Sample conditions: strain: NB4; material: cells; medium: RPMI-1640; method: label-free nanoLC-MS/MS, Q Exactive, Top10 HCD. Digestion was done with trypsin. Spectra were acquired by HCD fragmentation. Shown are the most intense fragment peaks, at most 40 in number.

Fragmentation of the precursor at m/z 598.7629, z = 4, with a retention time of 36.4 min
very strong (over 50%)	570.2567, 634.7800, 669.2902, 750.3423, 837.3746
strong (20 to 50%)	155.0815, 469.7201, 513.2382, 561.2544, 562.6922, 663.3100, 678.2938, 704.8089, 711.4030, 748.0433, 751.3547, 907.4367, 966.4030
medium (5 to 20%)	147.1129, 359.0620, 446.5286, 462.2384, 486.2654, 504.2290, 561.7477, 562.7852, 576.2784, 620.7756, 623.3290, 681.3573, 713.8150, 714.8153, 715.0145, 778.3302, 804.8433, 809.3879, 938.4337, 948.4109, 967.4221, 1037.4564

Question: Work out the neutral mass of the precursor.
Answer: Subtract 1.00728 from the m/z and multiply the result by 4: 2391.022 Da.

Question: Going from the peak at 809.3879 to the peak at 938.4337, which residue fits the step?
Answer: The gap equals 129.0458 and corresponds to glutamate (E), which has a residue mass of 129.0426.

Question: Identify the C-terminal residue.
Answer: Lysine [K].

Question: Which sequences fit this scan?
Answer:
1. TRLDHGEESNESAESSSNWEK: 0.99

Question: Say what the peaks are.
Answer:
| m/z | ion |
|---|---|
| 147.1129 | y1 |
| 462.2384 | y3 |
| 469.7201 | b8(2+) |
| 486.2654 | b4 |
| 504.2290 | b9-H2O(2+) |
| 513.2382 | b9(2+) |
| 561.2544 | b10-H2O(2+) |
| 561.7477 | b10-NH3(2+) |
| 570.2567 | b10(2+) |
| 576.2784 | y4 |
| 623.3290 | b5 |
| 634.7800 | b11(2+) |
| 663.3100 | y5 |
| 669.2902 | b12-H2O(2+) |
| 678.2938 | b12(2+) |
| 704.8089 | b13-H2O(2+) |
| 713.8150 | b13(2+) |
| 750.3423 | y6 |
| 778.3302 | b14(2+) |
| 809.3879 | b7 |
| 837.3746 | y7 |
| 938.4337 | b8 |
| 948.4109 | y8-H2O |
| 1037.4564 | y9 |

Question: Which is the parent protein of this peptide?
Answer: SWI/SNF-related matrix-associated actin-dependent regulator of chromatin subfamily A containing DEAD/H box 1 (SMARCAD1, Q9H4L7), residues 231 to 251.

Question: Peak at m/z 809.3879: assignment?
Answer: Identity of m/z 809.3879: b7 - the first 7 residues (TRLDHGE), charge 1+.

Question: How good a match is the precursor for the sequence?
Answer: We calculate m/z 598.7625, so the error is +0.6 ppm.